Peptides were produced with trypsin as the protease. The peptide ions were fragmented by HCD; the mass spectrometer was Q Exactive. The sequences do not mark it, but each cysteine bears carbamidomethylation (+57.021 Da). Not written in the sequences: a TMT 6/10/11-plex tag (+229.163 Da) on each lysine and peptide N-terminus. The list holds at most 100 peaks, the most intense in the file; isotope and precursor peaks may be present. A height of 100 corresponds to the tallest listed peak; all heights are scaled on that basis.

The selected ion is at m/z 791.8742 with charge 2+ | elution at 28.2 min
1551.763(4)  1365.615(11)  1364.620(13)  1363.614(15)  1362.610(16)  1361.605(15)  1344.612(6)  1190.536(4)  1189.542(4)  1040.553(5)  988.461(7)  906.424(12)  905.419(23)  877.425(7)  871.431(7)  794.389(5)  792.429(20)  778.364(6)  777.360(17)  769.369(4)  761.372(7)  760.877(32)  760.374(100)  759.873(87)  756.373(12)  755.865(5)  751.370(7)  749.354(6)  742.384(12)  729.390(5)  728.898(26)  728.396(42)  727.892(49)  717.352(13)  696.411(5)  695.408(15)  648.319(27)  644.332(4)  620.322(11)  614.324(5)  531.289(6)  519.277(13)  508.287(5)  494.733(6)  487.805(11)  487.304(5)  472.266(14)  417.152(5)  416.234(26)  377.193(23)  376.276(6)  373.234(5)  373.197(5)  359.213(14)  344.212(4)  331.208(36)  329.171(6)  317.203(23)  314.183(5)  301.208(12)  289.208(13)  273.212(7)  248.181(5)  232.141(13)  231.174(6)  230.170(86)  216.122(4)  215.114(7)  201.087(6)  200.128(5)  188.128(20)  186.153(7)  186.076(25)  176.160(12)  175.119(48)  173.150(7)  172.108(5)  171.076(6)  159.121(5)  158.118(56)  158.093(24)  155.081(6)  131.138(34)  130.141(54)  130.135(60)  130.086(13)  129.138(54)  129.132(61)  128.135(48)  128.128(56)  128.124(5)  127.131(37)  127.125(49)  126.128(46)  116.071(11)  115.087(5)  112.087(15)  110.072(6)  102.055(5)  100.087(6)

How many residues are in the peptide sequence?
Residue count: 11.

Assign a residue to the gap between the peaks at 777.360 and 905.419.
They sit 128.059 apart, and that matches glutamine (Q) (residue mass 128.059).

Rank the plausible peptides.
SW[Oxidation]EEQM[Oxidation]AEVGR 90%

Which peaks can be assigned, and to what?
p-CH4SO^2+i	760.374
p-CH4SO^2	759.873
tag ion	230.170
reporter	129.132
reporter	130.135
reporter	128.128
reporter	130.141
reporter	129.138
reporter	127.125
reporter	128.135
y1	175.119
reporter	126.128
reporter	127.131
y3	331.208
reporter	131.138
p-CH4SO^2+2i	760.877
b3	648.319
y1-NH3	158.093
b1	317.203
b5	905.419
b4	777.360
R-NH3 immonium	112.087
b2	519.277
a1	289.208
y2	232.141
b5+i	906.424
y7-CH4SO	742.384
a3	620.322
b6-CH4SO	988.461
y2-NH3	215.114
y8-CH4SO	871.431
p-CH4SO^2+3i	761.372
a5	877.425
tag ion+i	231.174
y5	531.289
b4+i	778.364
y6-CH4SO	614.324
y3-NH3	314.183
reporter	128.124
E immonium	102.055

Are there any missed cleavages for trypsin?
Zero missed sites.

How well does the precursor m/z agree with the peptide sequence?
Calculated m/z 791.8721 implies an error of +2.7 ppm.

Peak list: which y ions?
y1, y2, y3 and y5.